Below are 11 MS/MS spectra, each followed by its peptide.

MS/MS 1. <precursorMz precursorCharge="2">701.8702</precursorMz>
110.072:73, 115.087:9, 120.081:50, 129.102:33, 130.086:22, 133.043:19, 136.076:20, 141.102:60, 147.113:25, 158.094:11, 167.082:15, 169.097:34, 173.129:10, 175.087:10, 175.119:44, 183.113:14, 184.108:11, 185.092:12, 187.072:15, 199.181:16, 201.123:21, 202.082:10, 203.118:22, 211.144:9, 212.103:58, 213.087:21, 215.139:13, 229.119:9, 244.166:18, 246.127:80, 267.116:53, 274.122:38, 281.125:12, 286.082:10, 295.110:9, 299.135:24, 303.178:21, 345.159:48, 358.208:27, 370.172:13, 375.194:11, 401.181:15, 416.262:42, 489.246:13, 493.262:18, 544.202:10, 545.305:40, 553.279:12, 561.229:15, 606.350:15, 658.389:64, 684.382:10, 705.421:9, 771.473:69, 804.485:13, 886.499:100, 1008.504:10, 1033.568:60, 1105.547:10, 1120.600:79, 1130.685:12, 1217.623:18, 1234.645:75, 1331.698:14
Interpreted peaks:
m/z 175.119: y1 +R
m/z 303.178: y3 +GA
m/z 416.262: y4 +L
m/z 545.305: y5 +E
m/z 658.389: y6 +I
m/z 771.473: y7 +I
m/z 886.499: y8 +D
m/z 1033.568: y9 +F
m/z 1120.600: y10 +S
m/z 1234.645: y11 +N
m/z 1331.698: y12 +P
m/z 169.097: b2 +AP
m/z 370.172: b4 +NS
m/z 158.094: y1-NH3
m/z 1217.623: y11-NH3
m/z 141.102: a2
m/z 184.108: internal PN-CO
m/z 201.123: internal DI-CO
m/z 202.082: internal NS
m/z 212.103: internal PN
m/z 229.119: internal DI
m/z 281.125: internal PNS-H2O
m/z 299.135: internal PNS
m/z 561.229: internal PNSFD
m/z 120.081: imm. F
Match: APNSFDIIELGAR (prob. 99%)
Modifications: none
Calculated mass: 1401.7252 Da
Error: +0.4 ppm
Bonds covered: 11 of 12
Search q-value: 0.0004
Order taken from the database: G11-A12

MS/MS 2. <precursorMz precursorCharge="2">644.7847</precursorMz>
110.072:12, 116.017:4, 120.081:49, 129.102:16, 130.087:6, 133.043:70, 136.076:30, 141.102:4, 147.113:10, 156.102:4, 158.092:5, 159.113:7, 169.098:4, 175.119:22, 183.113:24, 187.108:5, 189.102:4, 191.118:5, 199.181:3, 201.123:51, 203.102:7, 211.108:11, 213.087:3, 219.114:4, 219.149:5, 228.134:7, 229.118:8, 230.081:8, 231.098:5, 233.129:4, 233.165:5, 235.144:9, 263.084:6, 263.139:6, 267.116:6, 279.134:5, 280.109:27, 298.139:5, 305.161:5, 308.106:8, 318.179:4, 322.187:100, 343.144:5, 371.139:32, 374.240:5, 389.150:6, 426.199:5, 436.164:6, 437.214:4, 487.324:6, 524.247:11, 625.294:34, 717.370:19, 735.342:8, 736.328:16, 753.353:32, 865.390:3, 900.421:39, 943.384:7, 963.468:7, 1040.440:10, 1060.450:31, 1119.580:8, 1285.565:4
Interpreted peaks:
m/z 175.119: y1 +R
m/z 322.187: y2 +F
m/z 437.214: y3 +D
m/z 524.247: y4 +S
m/z 625.294: y5 +T
m/z 753.353: y6 +Q
m/z 900.421: y7 +F
m/z 1060.450: y8 +C[Carbamidomethyl]
m/z 229.118: b2 +EV
m/z 389.150: b3 +C[Carbamidomethyl]
m/z 158.092: y1-NH3
m/z 305.161: y2-NH3
m/z 735.342: y6-H2O
m/z 736.328: y6-NH3
m/z 211.108: b2-H2O
m/z 371.139: b3-H2O
m/z 201.123: a2
m/z 308.106: internal C[Carbamidomethyl]F
m/z 436.164: internal C[Carbamidomethyl]FQ
m/z 120.081: imm. F
m/z 133.043: imm. C(cam)
Match: EVC[Carbamidomethyl]FQTSDFR (prob. 99%)
Modifications: carbamidomethylation on C3
Calculated mass: 1287.5554 Da
Error: -0.4 ppm
Bonds covered: 8 of 9
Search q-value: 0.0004
Order taken from the database: E1-V2

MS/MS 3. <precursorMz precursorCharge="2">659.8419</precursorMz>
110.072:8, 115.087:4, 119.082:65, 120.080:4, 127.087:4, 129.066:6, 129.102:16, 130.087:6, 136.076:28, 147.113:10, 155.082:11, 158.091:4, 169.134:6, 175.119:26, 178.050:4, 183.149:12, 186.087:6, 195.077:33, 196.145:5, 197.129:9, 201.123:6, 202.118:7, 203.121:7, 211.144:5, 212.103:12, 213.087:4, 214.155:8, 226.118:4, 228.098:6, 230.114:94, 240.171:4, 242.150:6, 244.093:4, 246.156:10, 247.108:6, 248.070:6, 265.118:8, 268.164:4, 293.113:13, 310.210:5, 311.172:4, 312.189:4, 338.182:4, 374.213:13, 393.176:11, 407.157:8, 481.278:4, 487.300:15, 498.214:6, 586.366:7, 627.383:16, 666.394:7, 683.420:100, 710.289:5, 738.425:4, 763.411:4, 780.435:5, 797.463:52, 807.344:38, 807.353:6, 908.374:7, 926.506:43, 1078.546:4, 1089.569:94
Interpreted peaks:
m/z 175.119: y1 +R
m/z 246.156: y2 +A
m/z 374.213: y3 +Q
m/z 487.300: y4 +L
m/z 586.366: y5 +V
m/z 683.420: y6 +P
m/z 797.463: y7 +N
m/z 926.506: y8 +E
m/z 1089.569: y9 +Y
m/z 230.114: b2 +TQ
m/z 393.176: b3 +Y
m/z 158.091: y1-NH3
m/z 666.394: y6-NH3
m/z 780.435: y7-NH3
m/z 212.103: b2-H2O
m/z 213.087: b2-NH3
m/z 202.118: a2
m/z 169.134: internal PV-CO
m/z 197.129: internal PV
m/z 214.155: internal LQ-CO
m/z 242.150: internal LQ
m/z 244.093: internal EN
m/z 265.118: internal YE-CO
m/z 293.113: internal YE
m/z 311.172: internal NPV
m/z 407.157: internal YEN
m/z 136.076: imm. Y
Match: TQYENPVLQAR (prob. 99%)
Modifications: none
Calculated mass: 1317.6677 Da
Error: +1.2 ppm
Bonds covered: 9 of 10
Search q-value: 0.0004
Order taken from the database: T1-Q2

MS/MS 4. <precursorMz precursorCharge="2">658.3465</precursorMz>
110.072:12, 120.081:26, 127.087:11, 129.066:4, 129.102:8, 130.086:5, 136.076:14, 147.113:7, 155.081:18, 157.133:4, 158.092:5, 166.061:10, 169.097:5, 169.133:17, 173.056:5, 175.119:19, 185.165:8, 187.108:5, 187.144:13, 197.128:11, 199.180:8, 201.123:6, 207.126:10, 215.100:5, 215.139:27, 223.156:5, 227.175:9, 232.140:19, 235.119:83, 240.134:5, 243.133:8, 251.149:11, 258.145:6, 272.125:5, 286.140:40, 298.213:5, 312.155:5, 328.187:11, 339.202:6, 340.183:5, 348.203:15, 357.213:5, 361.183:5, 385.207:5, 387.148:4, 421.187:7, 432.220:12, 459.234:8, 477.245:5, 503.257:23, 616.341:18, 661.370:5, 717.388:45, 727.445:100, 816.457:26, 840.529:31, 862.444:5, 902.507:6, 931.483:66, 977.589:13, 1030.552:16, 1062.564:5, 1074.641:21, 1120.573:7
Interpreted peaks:
m/z 175.119: y1 +R
m/z 232.140: y2 +G
m/z 361.183: y3 +E
m/z 432.220: y4 +A
m/z 503.257: y5 +A
m/z 616.341: y6 +L
m/z 717.388: y7 +T
m/z 816.457: y8 +V
m/z 931.483: y9 +D
m/z 1030.552: y10 +V
m/z 173.056: b2 +GD
m/z 286.140: b3 +L
m/z 385.207: b4 +V
m/z 158.092: y1-NH3
m/z 258.145: a3
m/z 357.213: a4
m/z 272.125: internal AAE
m/z 328.187: internal DLV
Match: GDLVDVTLAAEGR (prob. 99%)
Modifications: none
Calculated mass: 1314.6779 Da
Error: +0.4 ppm
Bonds covered: 11 of 12
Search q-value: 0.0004
Order taken from the database: G1-D2

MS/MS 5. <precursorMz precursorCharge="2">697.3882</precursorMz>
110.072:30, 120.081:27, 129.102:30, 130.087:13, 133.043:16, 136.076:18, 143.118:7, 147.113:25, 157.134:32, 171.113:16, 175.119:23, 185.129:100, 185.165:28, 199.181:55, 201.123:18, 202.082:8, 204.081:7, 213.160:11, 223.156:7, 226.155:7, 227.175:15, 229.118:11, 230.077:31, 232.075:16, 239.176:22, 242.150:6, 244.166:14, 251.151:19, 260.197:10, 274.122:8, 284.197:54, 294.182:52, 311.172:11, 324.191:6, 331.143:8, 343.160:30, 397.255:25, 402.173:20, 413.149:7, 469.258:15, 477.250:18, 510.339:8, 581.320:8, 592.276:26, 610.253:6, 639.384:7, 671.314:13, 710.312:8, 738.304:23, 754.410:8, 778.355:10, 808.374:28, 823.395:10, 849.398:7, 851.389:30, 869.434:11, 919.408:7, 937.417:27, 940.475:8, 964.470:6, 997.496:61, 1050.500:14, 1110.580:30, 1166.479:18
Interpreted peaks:
m/z 147.113: y1 +K
m/z 260.197: y2 +I
m/z 397.255: y3 +H
m/z 510.339: y4 +L
m/z 639.384: y5 +E
m/z 754.410: y6 +D
m/z 869.434: y7 +D
m/z 940.475: y8 +A
m/z 997.496: y9 +G
m/z 1110.580: y10 +L
m/z 185.129: b2 +LA
m/z 284.197: b3 +V
m/z 129.102: y1-H2O
m/z 130.087: y1-NH3
m/z 157.134: a2
m/z 242.150: internal LGA
m/z 110.072: imm. H
Match: LAVLGADDELHIK (prob. 99%)
Modifications: none
Calculated mass: 1392.7613 Da
Error: +0.4 ppm
Bonds covered: 11 of 12
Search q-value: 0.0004
Order taken from the database: L1-A2

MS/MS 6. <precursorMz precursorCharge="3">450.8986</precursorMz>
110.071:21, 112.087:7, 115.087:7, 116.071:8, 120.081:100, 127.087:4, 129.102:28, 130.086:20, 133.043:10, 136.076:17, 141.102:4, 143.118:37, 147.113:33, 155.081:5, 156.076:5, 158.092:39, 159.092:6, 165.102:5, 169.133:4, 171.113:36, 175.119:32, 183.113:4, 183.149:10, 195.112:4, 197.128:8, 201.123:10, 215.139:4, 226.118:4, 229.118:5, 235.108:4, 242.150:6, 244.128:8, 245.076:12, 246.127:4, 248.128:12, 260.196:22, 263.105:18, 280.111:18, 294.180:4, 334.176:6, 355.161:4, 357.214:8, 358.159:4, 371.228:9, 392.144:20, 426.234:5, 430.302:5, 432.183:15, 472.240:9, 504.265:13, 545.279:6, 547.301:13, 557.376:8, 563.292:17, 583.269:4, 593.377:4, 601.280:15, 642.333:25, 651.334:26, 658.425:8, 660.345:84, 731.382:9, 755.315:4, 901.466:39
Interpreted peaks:
m/z 147.113: y1 +K
m/z 260.196: y2 +I
m/z 504.265: y4 +DE
m/z 651.334: y5 +F
m/z 244.128: b2 +KD
m/z 357.214: b3 +I
m/z 472.240: b4 +D
m/z 601.280: b5 +E
m/z 129.102: y1-H2O
m/z 130.086: y1-NH3
m/z 371.228: y3-H2O
m/z 545.279: y9-H2O^2
m/z 226.118: b2-H2O
m/z 583.269: b5-H2O
m/z 358.159: internal IDE
m/z 392.144: internal FDE
m/z 120.081: imm. F
Match: KDIDEVFDEIK (prob. 99%)
Modifications: none
Calculated mass: 1349.6715 Da
Error: +1.9 ppm
Bonds covered: 8 of 10
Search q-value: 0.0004
Order taken from the database: K1-D2, D8-E9

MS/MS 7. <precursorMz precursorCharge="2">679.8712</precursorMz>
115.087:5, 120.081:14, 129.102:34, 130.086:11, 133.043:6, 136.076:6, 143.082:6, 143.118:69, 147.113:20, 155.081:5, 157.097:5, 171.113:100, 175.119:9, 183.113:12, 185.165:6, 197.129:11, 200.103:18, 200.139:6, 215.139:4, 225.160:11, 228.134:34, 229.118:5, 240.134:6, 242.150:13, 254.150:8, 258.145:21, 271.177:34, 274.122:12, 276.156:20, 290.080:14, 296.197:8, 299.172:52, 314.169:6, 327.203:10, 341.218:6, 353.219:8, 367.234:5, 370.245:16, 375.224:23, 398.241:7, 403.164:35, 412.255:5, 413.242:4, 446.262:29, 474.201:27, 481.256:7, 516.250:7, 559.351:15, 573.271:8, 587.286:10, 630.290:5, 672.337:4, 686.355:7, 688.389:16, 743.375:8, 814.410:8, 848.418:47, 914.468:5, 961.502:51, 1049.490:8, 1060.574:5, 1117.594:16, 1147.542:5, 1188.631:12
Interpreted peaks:
m/z 147.113: y1 +K
m/z 276.156: y2 +E
m/z 375.224: y3 +V
m/z 446.262: y4 +A
m/z 559.351: y5 +L
m/z 688.389: y6 +E
m/z 848.418: y7 +C[Carbamidomethyl]
m/z 961.502: y8 +L
m/z 481.256: y8^2
m/z 1060.574: y9 +V
m/z 1117.594: y10 +G
m/z 1188.631: y11 +A
m/z 171.113: b2 +VA
m/z 242.150: b3 +A
m/z 299.172: b4 +G
m/z 398.241: b5 +V
m/z 129.102: y1-H2O
m/z 130.086: y1-NH3
m/z 258.145: y2-H2O
m/z 143.118: a2
m/z 271.177: a4
m/z 370.245: a5
m/z 115.087: internal AA-CO
m/z 143.082: internal AA
m/z 157.097: internal GV
m/z 200.103: internal AAG
m/z 228.134: internal AGV
m/z 229.118: internal VE
m/z 274.122: internal LC[Carbamidomethyl]
m/z 290.080: internal C[Carbamidomethyl]E
m/z 314.169: internal ELA
m/z 341.218: internal AGVL
m/z 403.164: internal LC[Carbamidomethyl]E
m/z 413.242: internal ELAV
m/z 474.201: internal C[Carbamidomethyl]ELA
m/z 516.250: internal LC[Carbamidomethyl]EL
m/z 133.043: imm. C(cam)
Match: VAAGVLC[Carbamidomethyl]ELAVEK (prob. 99%)
Modifications: carbamidomethylation on C7
Calculated mass: 1357.7275 Da
Error: +0.2 ppm
Bonds covered: 11 of 12
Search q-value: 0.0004
Order taken from the database: V1-A2

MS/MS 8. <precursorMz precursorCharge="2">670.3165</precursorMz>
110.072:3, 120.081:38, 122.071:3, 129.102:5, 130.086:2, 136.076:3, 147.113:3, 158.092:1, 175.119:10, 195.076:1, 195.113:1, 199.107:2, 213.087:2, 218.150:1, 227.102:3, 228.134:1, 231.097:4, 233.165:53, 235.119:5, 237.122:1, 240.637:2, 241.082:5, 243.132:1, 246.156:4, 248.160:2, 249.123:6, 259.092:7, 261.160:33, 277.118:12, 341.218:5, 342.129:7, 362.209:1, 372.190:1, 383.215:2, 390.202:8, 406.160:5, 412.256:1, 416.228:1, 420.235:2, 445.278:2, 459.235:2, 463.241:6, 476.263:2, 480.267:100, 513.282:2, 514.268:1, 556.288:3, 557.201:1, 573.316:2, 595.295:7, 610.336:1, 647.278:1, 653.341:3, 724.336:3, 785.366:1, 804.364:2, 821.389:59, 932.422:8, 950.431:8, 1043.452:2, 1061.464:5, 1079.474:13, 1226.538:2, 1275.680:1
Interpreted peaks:
m/z 175.119: y1 +R
m/z 246.156: y2 +A
m/z 383.215: y3 +H
m/z 480.267: y4 +P
m/z 595.295: y5 +D
m/z 724.336: y6 +E
m/z 821.389: y7 +P
m/z 950.431: y8 +E
m/z 1079.474: y9 +E
m/z 1226.538: y10 +F
m/z 261.160: b2 +LF
m/z 390.202: b3 +E
m/z 158.092: y1-NH3
m/z 463.241: y4-NH3
m/z 804.364: y7-NH3
m/z 932.422: y8-H2O
m/z 1061.464: y9-H2O
m/z 372.190: b3-H2O
m/z 233.165: a2
m/z 362.209: a3
m/z 199.107: internal EP-CO
m/z 213.087: internal DP
m/z 227.102: internal EP
m/z 231.097: internal EE-CO
m/z 235.119: internal PH
m/z 241.082: internal EE-H2O
m/z 249.123: internal FE-CO
m/z 259.092: internal EE
m/z 277.118: internal FE
m/z 342.129: internal PED
m/z 406.160: internal FEE
m/z 647.278: internal PEDPHA
m/z 110.072: imm. H
m/z 120.081: imm. F
Match: LFEEPEDPHAR (prob. 99%)
Modifications: none
Calculated mass: 1338.6204 Da
Error: -1.5 ppm
Bonds covered: 10 of 10
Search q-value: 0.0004
Order taken from the database: none

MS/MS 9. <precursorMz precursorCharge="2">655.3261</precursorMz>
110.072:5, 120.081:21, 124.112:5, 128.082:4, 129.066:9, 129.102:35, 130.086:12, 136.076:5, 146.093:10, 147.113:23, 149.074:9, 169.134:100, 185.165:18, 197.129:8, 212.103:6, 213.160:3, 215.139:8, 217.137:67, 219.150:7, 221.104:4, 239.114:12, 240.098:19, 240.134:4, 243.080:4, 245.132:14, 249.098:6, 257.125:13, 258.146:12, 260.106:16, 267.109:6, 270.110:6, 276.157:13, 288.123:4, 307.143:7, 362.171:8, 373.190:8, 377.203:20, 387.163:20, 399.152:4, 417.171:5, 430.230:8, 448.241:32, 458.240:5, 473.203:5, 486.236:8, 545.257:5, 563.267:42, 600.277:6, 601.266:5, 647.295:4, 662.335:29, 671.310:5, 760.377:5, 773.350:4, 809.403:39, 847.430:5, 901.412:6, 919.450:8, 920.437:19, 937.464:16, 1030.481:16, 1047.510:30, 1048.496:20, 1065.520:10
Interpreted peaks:
m/z 147.113: y1 +K
m/z 276.157: y2 +E
m/z 377.203: y3 +T
m/z 448.241: y4 +A
m/z 563.267: y5 +D
m/z 662.335: y6 +V
m/z 809.403: y7 +F
m/z 937.464: y8 +Q
m/z 1065.520: y9 +Q
m/z 245.132: b2 +LM
m/z 373.190: b3 +Q
m/z 129.102: y1-H2O
m/z 130.086: y1-NH3
m/z 258.146: y2-H2O
m/z 430.230: y4-H2O
m/z 545.257: y5-H2O
m/z 919.450: y8-H2O
m/z 920.437: y8-NH3
m/z 1047.510: y9-H2O
m/z 1048.496: y9-NH3
m/z 217.137: a2
m/z 257.125: internal QQ
m/z 260.106: internal MQ
m/z 362.171: internal FVD
m/z 120.081: imm. F
Match: LMQQFVDATEK (prob. 99%)
Modifications: none
Calculated mass: 1308.6384 Da
Error: -0.6 ppm
Bonds covered: 9 of 10
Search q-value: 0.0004
Order taken from the database: L1-M2

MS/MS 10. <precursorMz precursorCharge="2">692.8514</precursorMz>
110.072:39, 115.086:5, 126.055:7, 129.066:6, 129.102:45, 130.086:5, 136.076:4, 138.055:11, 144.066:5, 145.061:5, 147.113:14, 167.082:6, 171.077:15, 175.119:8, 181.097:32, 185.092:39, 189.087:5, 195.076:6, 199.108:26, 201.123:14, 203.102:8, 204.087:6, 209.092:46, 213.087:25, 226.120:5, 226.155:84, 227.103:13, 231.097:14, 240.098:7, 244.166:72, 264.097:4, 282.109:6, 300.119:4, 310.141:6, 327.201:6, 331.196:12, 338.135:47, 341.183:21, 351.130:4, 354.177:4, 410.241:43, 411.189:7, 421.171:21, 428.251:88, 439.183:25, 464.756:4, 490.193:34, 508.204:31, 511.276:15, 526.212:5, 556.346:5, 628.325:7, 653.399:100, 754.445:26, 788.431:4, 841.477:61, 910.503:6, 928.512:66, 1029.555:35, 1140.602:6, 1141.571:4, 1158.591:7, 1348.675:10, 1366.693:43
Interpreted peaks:
m/z 147.113: y1 +K
m/z 244.166: y2 +P
m/z 331.196: y3 +S
m/z 428.251: y4 +P
m/z 556.346: y5 +K
m/z 653.399: y6 +P
m/z 327.201: y6^2
m/z 754.445: y7 +T
m/z 841.477: y8 +S
m/z 928.512: y9 +S
m/z 464.756: y9^2
m/z 1029.555: y10 +T
m/z 1158.591: y11 +E
m/z 628.325: y12^2 +P
m/z 227.103: b2 +EP
m/z 129.102: y1-H2O
m/z 130.086: y1-NH3
m/z 226.155: y2-H2O
m/z 410.241: y4-H2O
m/z 910.503: y9-H2O
m/z 1141.571: y11-NH3
m/z 209.092: b2-H2O
m/z 338.135: b3-H2O
m/z 439.183: b4-H2O
m/z 526.212: b5-H2O
m/z 199.108: a2
m/z 167.082: internal PS-H2O
m/z 171.077: internal TS-H2O
m/z 185.092: internal PS
m/z 189.087: internal TS
m/z 203.102: internal ET-CO
m/z 213.087: internal ET-H2O
m/z 231.097: internal ET
Match: EPETSSTPKPSPK (prob. 99%)
Modifications: none
Calculated mass: 1383.6882 Da
Error: +0.1 ppm
Bonds covered: 12 of 12
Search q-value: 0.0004
Order taken from the database: none

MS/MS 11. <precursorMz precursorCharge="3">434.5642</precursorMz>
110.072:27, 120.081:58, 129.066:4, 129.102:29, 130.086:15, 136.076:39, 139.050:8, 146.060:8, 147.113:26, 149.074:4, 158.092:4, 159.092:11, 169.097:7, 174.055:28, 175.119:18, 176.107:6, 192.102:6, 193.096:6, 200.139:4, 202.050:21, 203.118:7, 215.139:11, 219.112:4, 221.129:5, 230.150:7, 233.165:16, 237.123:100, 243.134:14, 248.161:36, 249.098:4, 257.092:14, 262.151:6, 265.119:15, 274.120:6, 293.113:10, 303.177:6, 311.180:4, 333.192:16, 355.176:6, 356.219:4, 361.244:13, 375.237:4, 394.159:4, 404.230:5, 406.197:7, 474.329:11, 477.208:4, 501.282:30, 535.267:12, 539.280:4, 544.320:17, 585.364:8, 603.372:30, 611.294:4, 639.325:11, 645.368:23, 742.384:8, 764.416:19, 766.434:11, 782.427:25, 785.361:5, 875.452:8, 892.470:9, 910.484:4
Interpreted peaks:
m/z 175.119: y1 +R
m/z 303.177: y3 +GA
m/z 544.320: y6 +GAL
m/z 645.368: y7 +T
m/z 782.427: y8 +H
m/z 910.484: y9 +Q
m/z 158.092: y1-NH3
m/z 764.416: y8-H2O
m/z 892.470: y9-H2O
m/z 233.165: a2
m/z 110.072: imm. H
m/z 120.081: imm. F
Match: LFMQHTGALGAR (prob. 99%)
Modifications: none
Calculated mass: 1300.6710 Da
Error: -0.2 ppm
Bonds covered: 6 of 11
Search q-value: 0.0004
Order taken from the database: L1-M3, G7-L9, G10-A11

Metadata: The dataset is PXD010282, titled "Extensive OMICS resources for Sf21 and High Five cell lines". Species listed for the study: Spodoptera frugiperda and Trichoplusia ni. Protein cleavage by trypsin. Fragments with a clear isotope pattern were recalculated as singly charged ions.